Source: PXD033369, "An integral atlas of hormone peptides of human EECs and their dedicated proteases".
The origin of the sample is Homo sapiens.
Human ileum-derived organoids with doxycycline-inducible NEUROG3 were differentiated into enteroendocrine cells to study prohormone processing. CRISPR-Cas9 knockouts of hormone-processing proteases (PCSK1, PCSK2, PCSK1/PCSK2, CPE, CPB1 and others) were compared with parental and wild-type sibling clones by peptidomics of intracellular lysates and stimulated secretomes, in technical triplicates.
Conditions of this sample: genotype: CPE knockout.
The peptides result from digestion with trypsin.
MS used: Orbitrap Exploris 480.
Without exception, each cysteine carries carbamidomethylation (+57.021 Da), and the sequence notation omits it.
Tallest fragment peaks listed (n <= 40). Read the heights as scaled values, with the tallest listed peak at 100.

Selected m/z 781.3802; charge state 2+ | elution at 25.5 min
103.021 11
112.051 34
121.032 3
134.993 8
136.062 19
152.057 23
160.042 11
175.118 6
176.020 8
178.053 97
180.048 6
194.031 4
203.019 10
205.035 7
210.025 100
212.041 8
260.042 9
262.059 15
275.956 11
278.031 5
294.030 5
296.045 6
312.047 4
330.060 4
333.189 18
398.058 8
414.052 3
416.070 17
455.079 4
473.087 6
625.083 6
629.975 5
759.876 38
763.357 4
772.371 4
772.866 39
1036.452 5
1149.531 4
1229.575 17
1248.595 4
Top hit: (carb)-NRVIGSGCNLDSAR
Confidence: doubtful, 35%
Runners-up: -
Neutral mass: 1560.746 Da
What each peak is: 175.118: y1+, 333.189: y3+, 772.371: precursor-H2O++, 772.866: precursor-NH3++, 1036.452: y10+, 1149.531: y11+, 1229.575: b11+, 1248.595: y12+